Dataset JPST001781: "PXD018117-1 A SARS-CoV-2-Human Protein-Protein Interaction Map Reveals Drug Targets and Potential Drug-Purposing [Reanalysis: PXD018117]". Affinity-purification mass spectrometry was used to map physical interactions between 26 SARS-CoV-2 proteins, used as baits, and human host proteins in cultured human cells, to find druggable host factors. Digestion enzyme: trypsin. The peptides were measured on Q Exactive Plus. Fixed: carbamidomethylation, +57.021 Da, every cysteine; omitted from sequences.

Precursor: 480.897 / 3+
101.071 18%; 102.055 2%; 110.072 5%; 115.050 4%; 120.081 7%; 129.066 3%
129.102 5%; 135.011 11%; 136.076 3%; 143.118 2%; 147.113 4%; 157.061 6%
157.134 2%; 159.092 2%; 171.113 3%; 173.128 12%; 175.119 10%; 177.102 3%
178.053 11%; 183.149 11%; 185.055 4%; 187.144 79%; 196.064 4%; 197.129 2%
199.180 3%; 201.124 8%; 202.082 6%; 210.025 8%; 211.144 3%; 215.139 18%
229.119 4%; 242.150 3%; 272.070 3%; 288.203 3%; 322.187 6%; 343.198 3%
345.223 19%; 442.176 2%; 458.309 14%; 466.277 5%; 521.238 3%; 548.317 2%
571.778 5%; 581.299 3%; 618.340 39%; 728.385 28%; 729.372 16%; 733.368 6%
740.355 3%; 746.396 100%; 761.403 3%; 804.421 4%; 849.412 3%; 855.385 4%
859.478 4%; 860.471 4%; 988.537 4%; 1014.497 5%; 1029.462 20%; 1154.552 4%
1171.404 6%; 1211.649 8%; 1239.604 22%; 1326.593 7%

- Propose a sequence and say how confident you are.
  SNPLGEDFDYRK
Estimated probability: 99%

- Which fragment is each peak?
  147.113 (y1), 466.277 (y3), 581.299 (y4), 1029.462 (y8), 571.778 (y9^2), 1239.604 (y10), 202.082 (b2), 129.102 (y1-H2O), 185.055 (b2-NH3), 102.055 (E immonium), 120.081 (F immonium), 136.076 (Y immonium)

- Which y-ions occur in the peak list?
  y1, y3, y4, y8, y9 and y10.

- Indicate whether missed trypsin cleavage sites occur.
  1 skipped, after R11.

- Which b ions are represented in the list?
  b2.

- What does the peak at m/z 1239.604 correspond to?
  The peak at m/z 1239.604 is assigned to y10, which represents the last 10 residues (PLGEDFDYRK), charge 1+.